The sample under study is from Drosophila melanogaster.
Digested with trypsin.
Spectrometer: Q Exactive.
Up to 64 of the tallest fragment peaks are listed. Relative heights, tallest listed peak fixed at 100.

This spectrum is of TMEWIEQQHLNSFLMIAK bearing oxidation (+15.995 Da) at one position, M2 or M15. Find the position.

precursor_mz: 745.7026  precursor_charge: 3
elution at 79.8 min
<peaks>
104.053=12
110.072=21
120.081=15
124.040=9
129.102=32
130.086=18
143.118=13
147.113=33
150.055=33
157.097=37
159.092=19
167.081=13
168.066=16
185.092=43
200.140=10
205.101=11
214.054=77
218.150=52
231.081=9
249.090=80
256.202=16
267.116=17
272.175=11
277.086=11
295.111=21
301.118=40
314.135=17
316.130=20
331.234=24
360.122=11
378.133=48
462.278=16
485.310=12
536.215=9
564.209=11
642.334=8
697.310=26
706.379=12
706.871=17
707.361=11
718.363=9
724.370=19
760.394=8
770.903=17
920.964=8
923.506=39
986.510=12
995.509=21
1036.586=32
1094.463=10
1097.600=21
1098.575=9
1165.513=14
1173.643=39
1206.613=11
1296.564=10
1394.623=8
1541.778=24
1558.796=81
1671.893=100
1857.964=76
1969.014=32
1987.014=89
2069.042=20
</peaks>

With the modification on M2 there is a fit to y13 at 1558.796, y14 at 1671.893 and y16 at 1987.014; with it on M15 there is not. Position of the modification: M2. Written out: TM(ox)EWIEQQHLNSFLMIAK.

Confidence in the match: 0.99
Fragment ions: imm(M) 104.053; imm(H) 110.072; imm(F) 120.081; y1-H2O 129.102; y1-NH3 130.086; y1 147.113; imm(W) 159.092; b2-CH4SO 185.092; y2-H2O 200.140; y2 218.150; b2-H2O 231.081; b2 249.090; internal-M(ox)E 277.086; b3-CH4SO 314.135; internal-EW 316.130; y3 331.234; b3-H2O 360.122; b3 378.133; y4 462.278; a4 536.215; b4 564.209; y12-H2O++ 706.379; y12-NH3++ 706.871; precursor-CH4SO+++ 724.370; y13-H2O++ 770.903; y8 923.506; y9 1036.586; y10 1173.643; y13-NH3 1541.778; y13 1558.796; y14 1671.893; y15 1857.964; y16-H2O 1969.014; y16 1987.014